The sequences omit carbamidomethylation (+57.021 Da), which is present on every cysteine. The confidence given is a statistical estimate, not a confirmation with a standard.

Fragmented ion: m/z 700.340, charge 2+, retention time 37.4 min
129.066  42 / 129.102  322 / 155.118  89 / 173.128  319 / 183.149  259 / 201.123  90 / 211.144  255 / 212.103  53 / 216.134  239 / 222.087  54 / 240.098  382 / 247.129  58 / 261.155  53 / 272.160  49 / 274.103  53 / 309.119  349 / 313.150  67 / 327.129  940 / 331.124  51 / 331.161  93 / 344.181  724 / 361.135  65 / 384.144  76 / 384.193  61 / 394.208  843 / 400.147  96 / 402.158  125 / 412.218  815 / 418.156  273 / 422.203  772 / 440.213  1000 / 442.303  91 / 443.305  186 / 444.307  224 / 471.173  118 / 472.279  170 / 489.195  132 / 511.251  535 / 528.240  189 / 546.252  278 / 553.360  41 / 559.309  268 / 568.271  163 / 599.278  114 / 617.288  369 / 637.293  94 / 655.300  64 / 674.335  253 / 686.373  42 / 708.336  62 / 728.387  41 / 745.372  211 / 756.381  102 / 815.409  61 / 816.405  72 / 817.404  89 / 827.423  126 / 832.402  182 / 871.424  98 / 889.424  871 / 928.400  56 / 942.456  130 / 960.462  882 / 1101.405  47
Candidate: (pyro)-QQSIAGSADSKPID
Certainty: 99%
Modified residues: cyclisation to pyroglutamate on the N-terminus
Molecular formula: C58H94N16O24
Explained intensity: 71%
Cleavages seen: 11 of 13
Protein match: Aminoacyl tRNA synthase complex-interacting multifunctional protein 1 (AIMP1, Q12904)
Location: 138-151
Order not fixed by the main ion series: Q1-Q2, I13-D14
Ion assignments: 247.13: y2 | 344.18: y3 | 472.28: y4 | 559.31: y5 | 674.34: y6 | 745.37: y7 | 832.40: y8 | 889.42: y9 | 960.46: y10 | 240.10: b2 | 327.13: b3 | 440.21: b4 | 511.25: b5 | 568.27: b6 | 655.30: b7 | 928.40: b10 | 942.46: y10-H2O | 222.09: b2-H2O | 309.12: b3-H2O | 422.20: b4-H2O | 637.29: b7-H2O | 708.34: b8-H2O | 212.10: a2 | 412.22: a4 | 129.07: internal AG | 173.13: internal SI-CO | 183.15: internal PI-CO | 201.12: internal SI | 211.14: internal PI | 216.13: internal SK | 272.16: internal SIA | 274.10: internal SAD | 313.15: internal DSK-H2O | 331.12: internal GSAD | 331.16: internal DSK | 361.14: internal SADS

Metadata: Sample organism: Homo sapiens. The peptide ions were fragmented by HCD.